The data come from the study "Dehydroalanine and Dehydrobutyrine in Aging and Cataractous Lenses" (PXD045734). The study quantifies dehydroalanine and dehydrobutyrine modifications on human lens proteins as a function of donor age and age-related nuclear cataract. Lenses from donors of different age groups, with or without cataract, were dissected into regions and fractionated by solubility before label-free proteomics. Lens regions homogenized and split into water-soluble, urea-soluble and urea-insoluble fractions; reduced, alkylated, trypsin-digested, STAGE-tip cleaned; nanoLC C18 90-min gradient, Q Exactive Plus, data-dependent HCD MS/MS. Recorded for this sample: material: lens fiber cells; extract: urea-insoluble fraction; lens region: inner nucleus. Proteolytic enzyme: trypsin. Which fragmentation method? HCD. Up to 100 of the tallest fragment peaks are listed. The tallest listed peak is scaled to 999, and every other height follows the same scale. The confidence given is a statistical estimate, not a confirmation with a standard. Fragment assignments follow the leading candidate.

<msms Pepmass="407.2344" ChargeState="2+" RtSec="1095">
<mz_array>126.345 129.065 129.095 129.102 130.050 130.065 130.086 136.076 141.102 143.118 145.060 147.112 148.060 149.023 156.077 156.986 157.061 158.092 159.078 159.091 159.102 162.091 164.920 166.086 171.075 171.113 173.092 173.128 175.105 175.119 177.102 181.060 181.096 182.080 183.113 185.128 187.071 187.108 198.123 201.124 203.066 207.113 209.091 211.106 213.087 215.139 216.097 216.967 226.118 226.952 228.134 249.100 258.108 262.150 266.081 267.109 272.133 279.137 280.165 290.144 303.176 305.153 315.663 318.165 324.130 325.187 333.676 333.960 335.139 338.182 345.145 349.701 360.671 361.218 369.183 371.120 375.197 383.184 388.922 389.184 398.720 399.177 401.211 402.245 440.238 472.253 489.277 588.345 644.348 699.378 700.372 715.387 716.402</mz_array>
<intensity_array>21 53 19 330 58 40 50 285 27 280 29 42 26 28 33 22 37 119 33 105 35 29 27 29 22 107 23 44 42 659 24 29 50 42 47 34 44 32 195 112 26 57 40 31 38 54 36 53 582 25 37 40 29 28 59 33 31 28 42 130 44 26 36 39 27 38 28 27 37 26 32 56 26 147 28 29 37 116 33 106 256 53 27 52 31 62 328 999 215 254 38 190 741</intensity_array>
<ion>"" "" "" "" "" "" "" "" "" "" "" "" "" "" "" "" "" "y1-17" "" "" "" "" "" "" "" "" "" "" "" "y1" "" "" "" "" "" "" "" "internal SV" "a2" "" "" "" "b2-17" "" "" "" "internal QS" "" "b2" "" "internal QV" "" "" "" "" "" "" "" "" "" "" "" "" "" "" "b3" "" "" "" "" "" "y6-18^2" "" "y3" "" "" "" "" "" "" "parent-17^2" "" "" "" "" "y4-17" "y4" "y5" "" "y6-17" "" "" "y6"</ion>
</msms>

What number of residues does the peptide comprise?
The peptide is 7 residues long.

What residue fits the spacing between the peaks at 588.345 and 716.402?
Delta = 128.057; match: glutamine (Q) (residue mass 128.059).

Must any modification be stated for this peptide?
No reportable modification.

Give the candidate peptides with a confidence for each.
PQVQSVR (98%)

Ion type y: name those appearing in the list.
y1, y3, y4, y5 and y6.

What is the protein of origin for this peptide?
Beta-crystallin B2 (CRYBB2, P43320), residues 182 to 188.